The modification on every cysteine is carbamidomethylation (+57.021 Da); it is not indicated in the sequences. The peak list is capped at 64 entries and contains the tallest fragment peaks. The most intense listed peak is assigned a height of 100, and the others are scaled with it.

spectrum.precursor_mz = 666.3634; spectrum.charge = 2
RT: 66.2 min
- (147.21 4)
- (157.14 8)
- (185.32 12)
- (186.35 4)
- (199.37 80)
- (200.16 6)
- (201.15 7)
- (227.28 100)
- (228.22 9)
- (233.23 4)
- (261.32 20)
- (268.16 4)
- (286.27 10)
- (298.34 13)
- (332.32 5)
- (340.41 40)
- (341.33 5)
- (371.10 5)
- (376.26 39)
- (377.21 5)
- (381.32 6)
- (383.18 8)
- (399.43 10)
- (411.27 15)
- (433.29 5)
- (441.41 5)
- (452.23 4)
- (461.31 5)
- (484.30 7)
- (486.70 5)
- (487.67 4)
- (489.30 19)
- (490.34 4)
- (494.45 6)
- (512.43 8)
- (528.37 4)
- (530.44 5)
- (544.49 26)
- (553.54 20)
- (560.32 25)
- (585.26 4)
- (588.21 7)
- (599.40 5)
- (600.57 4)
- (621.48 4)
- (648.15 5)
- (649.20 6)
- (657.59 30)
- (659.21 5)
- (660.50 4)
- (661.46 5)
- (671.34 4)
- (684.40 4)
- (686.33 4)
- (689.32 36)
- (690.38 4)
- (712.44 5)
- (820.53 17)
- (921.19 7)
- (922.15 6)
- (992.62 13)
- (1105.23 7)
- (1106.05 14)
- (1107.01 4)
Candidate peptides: {"ALSSGASVVAIDNK": "99%"}
PTMs: none | Elemental formula: C56H98N16O21 | Precursor mass error: +2.3 ppm | Backbone bonds with an ion: 6 of 13 | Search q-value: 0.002 | From protein: TSC22 domain family protein 1 (Tsc22d1, D3YW86) | Residues: 4-17 | Precursor neutral mass: 1330.712 Da | Order taken from the database: A1-L2, S3-V9
Peak assignments: 147.21 = y1, 157.14 = a2, 185.32 = b2, 261.32 = y2, 376.26 = y3, 377.21 = y3 13C, 489.30 = y4, 490.34 = y4 13C, 560.32 = y5, 657.59 = p-H2O++

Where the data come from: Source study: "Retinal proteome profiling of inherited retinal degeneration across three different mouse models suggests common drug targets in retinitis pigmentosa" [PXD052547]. The sample analysed here came from Mus musculus. Recorded for this sample: material: retina; genotype: RhoP23H/WT heterozygous; health: retinitis pigmentosa model (autosomal dominant). Digested with trypsin. MS2 spectra: HCD, acquired on Orbitrap Fusion Lumos. The fragment scans are low resolution (about ±0.5 m/z).